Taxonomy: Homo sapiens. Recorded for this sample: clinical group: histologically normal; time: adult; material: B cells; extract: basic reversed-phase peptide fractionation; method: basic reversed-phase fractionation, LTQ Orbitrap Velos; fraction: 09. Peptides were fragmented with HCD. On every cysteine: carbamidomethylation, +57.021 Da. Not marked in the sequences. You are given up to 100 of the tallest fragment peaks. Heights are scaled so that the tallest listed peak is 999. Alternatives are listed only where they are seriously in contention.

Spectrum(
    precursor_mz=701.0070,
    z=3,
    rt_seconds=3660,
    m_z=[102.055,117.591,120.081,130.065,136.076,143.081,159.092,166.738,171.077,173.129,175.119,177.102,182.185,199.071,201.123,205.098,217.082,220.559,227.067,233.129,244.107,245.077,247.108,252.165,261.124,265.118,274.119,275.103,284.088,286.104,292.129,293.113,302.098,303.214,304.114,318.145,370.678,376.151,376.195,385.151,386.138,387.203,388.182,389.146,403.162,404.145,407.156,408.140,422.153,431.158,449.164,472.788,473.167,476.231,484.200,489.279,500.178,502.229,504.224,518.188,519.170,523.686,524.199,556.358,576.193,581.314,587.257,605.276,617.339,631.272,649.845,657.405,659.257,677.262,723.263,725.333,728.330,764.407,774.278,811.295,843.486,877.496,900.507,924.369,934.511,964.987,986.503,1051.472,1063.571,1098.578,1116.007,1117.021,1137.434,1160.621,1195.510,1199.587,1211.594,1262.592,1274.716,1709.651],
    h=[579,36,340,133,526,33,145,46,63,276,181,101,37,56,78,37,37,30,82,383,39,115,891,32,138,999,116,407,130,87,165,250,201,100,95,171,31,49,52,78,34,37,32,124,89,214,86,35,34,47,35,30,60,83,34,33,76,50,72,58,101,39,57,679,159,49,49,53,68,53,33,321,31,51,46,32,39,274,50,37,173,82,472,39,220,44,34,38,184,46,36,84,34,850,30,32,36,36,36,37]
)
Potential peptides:
- EYEDGFSLPYGWTPGVKR, probability 0.99
Modified residues: none
Chemical formula: C98H137N23O29
Intensity explained: 68%
Bonds covered: 10 of 17
Protein: Myeloperoxidase (MPO, P05164)
Taxon: Homo sapiens
Assignments:
m/z 102.055: a1
m/z 120.081: Imm-F
m/z 136.076: Imm-Y
m/z 159.092: Imm-W
m/z 173.129: internal-SL-CO
m/z 175.119: y1
m/z 177.102: internal-GF-CO
m/z 201.123: internal-SL
m/z 205.098: internal-GF
m/z 217.082: internal-ED-CO
m/z 227.067: internal-ED-H2O
m/z 233.129: internal-PY-CO
m/z 244.107: internal-GW
m/z 245.077: internal-ED
m/z 261.124: internal-PY
m/z 265.118: a2
m/z 274.119: internal-GFS-H2O
m/z 275.103: b2-H2O
m/z 284.088: internal-EDG-H2O
m/z 292.129: internal-GFS
m/z 293.113: b2
m/z 302.098: internal-EDG
m/z 303.214: y2
m/z 318.145: internal-PYG
m/z 404.145: b3-H2O
m/z 407.156: internal-DGFS
m/z 408.140: internal-YED
m/z 422.153: b3
m/z 449.164: internal-EDGF
m/z 504.224: internal-PYGW
m/z 519.170: b4-H2O
m/z 556.358: y5
m/z 576.193: b5-H2O
m/z 605.276: internal-PYGWT
m/z 657.405: y6
m/z 723.263: b6-H2O
m/z 843.486: y7
m/z 900.507: y8
m/z 1063.571: y9
m/z 1160.621: y10